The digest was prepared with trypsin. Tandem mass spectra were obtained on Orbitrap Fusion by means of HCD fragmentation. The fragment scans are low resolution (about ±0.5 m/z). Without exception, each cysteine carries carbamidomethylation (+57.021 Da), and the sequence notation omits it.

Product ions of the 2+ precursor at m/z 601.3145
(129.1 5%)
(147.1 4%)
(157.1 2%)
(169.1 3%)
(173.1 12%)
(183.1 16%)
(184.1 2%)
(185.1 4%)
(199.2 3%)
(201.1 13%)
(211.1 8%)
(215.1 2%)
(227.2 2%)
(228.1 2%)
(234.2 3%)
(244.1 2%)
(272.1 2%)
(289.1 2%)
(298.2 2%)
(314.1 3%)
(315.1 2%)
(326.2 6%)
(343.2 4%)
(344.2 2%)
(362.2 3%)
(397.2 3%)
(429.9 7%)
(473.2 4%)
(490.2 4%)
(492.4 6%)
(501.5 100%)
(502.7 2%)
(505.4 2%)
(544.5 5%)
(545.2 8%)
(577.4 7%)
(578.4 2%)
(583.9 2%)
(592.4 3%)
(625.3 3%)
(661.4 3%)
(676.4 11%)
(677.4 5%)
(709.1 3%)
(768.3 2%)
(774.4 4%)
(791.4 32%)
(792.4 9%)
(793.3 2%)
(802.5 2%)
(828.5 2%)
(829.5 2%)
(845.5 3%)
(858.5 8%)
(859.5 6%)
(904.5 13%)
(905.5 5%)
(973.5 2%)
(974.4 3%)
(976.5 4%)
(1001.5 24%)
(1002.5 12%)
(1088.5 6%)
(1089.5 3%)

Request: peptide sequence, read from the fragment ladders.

Precursor: m/z 601.3145; charge: 2+; neutral mass: 1200.614 Da.

Beginning at water plus a proton (19.018), read the y ions from the C-terminus:
y1 147.1: +128.1 = K/Q
y2 234.2: +87.1 = S
y3 362.2: +128.0 = K/Q
y4 490.2: +128.0 = K/Q
y5 676.4: +186.2 = W
y6 791.4: +115.0 = D
y7 904.5: +113.1 = L/I
y8 1001.5: +97.0 = P
y9 1088.5: +87.0 = S
From the final y ion to the full peptide (MH+): 113.1 = L/I

b fragments, read from the N-terminus, starting with one proton (1.007):
b2 201.1: +200.1 = a gap (could be A + E, or L/I + S, or T + V, in either order)
b3 298.2: +97.1 = P

The matched peptide reads ISPLDWQQSK and has a calculated mass of 1200.614 Da. Caveat: nothing in these steps tells L from I or K from Q.

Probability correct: 0.99
Matched peaks: [(129.1, "y1-H2O"), (147.1, "y1"), (173.1, "a2"), (183.1, "b2-H2O"), (201.1, "b2"), (234.2, "y2"), (298.2, "b3"), (362.2, "y3"), (473.2, "y4-NH3"), (490.2, "y4"), (501.5, "y8++"), (592.4, "prec-H2O++"), (676.4, "y5"), (677.4, "y5 M+1"), (774.4, "y6-NH3"), (791.4, "y6"), (792.4, "y6 M+1"), (904.5, "y7"), (905.5, "y7 M+1"), (1001.5, "y8"), (1002.5, "y8 M+1"), (1088.5, "y9"), (1089.5, "y9 M+1")]